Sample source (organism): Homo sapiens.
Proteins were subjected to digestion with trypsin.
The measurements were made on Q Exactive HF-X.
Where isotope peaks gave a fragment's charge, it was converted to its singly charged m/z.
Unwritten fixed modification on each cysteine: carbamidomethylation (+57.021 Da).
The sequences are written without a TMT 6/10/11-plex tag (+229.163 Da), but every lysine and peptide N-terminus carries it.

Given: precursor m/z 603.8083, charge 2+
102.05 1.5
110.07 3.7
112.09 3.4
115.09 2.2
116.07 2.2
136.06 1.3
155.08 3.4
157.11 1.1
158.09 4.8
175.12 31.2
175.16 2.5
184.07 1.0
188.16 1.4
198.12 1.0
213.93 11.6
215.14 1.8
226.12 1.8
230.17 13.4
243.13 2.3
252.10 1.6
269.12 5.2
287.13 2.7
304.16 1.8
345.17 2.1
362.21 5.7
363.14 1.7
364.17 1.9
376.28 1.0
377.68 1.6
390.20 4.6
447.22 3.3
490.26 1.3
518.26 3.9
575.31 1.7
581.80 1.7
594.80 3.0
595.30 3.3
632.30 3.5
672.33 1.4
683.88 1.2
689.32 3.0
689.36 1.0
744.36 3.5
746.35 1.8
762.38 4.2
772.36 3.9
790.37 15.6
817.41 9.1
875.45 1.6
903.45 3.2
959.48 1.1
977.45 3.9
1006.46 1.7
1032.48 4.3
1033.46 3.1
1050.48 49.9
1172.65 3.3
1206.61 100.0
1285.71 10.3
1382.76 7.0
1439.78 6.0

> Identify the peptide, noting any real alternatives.
CGANGTIER - 99%

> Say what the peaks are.
| m/z | ion |
|---|---|
| 175.12 | y1 |
| 304.16 | y2 |
| 575.31 | y5 |
| 689.36 | y6 |
| 817.41 | y8 |
| 390.20 | b1 |
| 447.22 | b2 |
| 518.26 | b3 |
| 632.30 | b4 |
| 689.32 | b5 |
| 790.37 | b6 |
| 903.45 | b7 |
| 157.11 | y1-H2O |
| 158.09 | y1-NH3 |
| 287.13 | y2-NH3 |
| 672.33 | y6-NH3 |
| 772.36 | b6-H2O |
| 362.21 | a1 |
| 490.26 | a3 |
| 762.38 | a6 |
| 875.45 | a7 |
| 594.80 | prec-H2O²⁺ |
| 595.30 | prec-NH3²⁺ |
| 1206.61 | prec |
| 102.05 | Imm-E |
| 112.09 | Imm-R-NH3 |
| 230.17 | intact tag |